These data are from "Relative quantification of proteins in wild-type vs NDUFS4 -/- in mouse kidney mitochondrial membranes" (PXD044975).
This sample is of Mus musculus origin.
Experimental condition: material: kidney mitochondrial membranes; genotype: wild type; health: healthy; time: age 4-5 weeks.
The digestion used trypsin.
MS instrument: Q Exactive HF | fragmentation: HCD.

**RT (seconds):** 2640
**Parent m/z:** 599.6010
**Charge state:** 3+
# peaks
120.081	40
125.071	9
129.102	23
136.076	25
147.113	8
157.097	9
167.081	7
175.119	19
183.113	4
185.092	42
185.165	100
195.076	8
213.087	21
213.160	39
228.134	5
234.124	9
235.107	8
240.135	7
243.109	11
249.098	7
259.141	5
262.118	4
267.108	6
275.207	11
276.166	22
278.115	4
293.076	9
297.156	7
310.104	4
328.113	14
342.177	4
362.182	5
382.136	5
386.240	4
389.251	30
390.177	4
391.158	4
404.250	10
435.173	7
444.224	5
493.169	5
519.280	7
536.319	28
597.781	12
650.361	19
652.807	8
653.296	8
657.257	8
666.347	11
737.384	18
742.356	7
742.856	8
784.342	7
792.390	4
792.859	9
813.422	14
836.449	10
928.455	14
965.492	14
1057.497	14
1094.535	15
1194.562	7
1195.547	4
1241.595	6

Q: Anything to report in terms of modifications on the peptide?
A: No modifications to list.

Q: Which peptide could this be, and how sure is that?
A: DPDFQHEDYNFLTR [confident]

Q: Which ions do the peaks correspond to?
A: 175.119 = y1; 276.166 = y2; 389.251 = y3; 536.319 = y4; 650.361 = y5; 813.422 = y6; 928.455 = y7; 1057.497 = y8; 1194.562 = y9; 597.781 = y9 2+; 792.859 = y12 2+; 213.087 = b2; 328.113 = b3; 435.173 = b7 2+; 259.141 = y2-NH3; 652.807 = y10-H2O 2+; 653.296 = y10-NH3 2+; 784.342 = y12-NH3 2+; 195.076 = b2-H2O; 310.104 = b3-H2O; 185.092 = a2; 234.124 = NF-CO internal; 249.098 = HE-H2O internal; 262.118 = NF internal; 267.108 = HE internal; 278.115 = YN internal; 382.136 = HED internal; 391.158 = DFQ internal; 120.081 = immonium F; 136.076 = immonium Y